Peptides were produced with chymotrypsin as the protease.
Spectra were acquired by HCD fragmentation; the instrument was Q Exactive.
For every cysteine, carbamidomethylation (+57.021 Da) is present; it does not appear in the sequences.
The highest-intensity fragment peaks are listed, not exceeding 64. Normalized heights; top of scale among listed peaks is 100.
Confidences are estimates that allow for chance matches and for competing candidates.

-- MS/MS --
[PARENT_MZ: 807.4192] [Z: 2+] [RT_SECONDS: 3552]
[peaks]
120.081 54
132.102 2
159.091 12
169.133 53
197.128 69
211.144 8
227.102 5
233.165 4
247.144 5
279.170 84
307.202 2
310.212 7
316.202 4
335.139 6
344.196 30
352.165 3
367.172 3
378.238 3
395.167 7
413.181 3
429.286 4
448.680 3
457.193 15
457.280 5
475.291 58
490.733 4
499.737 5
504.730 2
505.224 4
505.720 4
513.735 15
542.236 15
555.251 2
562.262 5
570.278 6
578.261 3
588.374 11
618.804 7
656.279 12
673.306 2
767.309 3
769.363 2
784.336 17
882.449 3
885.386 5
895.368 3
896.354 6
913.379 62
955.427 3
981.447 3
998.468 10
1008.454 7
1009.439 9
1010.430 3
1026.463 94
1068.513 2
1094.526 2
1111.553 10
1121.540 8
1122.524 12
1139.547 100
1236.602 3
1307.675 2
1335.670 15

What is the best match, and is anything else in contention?
AADHFNQEILPVFL
ID confidence: 0.99

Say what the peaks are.
132.102 = y1; 279.170 = y2; 378.238 = y3; 475.291 = y4; 588.374 = y5; 395.167 = b4; 542.236 = b5; 656.279 = b6; 784.336 = b7; 913.379 = b8; 457.193 = b8^2+; 1026.463 = b9; 513.735 = b9^2+; 1139.547 = b10; 570.278 = b10^2+; 1236.602 = b11; 618.804 = b11^2+; 1335.670 = b12; 457.280 = y4-18; 767.309 = b7-17; 895.368 = b8-18; 896.354 = b8-17; 448.680 = b8-17^2+; 1008.454 = b9-18; 1009.439 = b9-17; 504.730 = b9-18^2+; 505.224 = b9-17^2+; 1121.540 = b10-18; 1122.524 = b10-17; 367.172 = a4; 885.386 = a8; 998.468 = a9; 1111.553 = a10; 1307.675 = a12; 169.133 = int PV-28; 197.128 = int PV; 211.144 = int LP; 247.144 = int VF; 310.212 = int LPV; 344.196 = int PVF; 120.081 = immonium F

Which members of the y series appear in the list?
y1, y2, y3, y4 and y5.

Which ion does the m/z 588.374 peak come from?
The peak at m/z 588.374 comes from y5, that is, the last 5 residues (LPVFL), charge 1+.

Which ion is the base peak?
What appears at m/z 1139.547 is b10, namely the first 10 residues (AADHFNQEIL), charge 1+.

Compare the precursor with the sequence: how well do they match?
Theoretical m/z = 807.4197, thus error = -0.7 ppm.